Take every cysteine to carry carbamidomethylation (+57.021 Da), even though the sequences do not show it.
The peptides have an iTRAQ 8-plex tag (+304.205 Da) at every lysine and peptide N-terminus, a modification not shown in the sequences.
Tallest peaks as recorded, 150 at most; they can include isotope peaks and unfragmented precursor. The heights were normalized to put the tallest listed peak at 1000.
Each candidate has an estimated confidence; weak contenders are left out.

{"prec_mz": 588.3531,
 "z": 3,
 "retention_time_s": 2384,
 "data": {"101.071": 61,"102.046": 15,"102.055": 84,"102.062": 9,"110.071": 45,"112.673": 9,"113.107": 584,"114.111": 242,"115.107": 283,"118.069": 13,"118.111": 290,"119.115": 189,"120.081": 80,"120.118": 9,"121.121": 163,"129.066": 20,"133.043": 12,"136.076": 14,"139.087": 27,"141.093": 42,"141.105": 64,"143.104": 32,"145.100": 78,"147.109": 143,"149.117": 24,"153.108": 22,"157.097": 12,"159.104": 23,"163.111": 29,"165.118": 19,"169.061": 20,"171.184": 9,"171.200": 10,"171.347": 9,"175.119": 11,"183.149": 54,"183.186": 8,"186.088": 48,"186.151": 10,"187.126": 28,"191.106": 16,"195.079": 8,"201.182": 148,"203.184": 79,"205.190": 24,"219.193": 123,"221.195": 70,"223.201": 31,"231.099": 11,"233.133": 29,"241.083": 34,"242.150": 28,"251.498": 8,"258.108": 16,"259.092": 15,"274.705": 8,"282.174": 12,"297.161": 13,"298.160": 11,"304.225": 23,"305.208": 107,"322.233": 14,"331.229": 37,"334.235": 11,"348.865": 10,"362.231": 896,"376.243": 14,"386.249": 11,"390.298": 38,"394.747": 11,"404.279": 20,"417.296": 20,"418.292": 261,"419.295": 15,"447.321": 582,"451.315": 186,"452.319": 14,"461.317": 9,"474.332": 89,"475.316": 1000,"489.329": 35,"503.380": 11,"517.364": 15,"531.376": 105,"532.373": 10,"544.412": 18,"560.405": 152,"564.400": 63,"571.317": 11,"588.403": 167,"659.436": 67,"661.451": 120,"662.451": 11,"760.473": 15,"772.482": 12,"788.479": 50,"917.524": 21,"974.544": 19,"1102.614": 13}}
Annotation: imm Q = 101.071, imm E = 102.055, reporter ion = 113.107, reporter ion = 114.111, reporter ion = 115.107, reporter ion = 118.111, reporter ion = 119.115, reporter ion = 120.118, reporter ion = 121.121, y3++ = 331.229, a1 = 390.298, b1 = 418.292, b1 isotope = 419.295, y1 = 451.315, y1 isotope = 452.319, a2 = 503.380, b2 = 531.376, y2 = 564.400, b3 = 659.436, y3 = 661.451, y3 isotope = 662.451, y4-NH3 = 772.482, b4 = 788.479, b5 = 917.524, b6 = 974.544, b7 = 1102.614
Call: ILQEEGQPLK (very strong)
Chemical formula: C65[13C]14H135N19[15N]2O23
Monoisotopic mass: 1762.0450 Da
Precursor error: -4.3 ppm
Residues the ladder does not order: none

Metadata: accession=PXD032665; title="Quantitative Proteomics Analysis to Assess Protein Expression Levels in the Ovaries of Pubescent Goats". Species sampled: Capra hircus. Conditions of this sample: strain: Anhui white goat; material: ovary; itraq mix: prepubertal and pubertal ovaries. The digesting enzyme was trypsin. MS instrument: Q Exactive HF.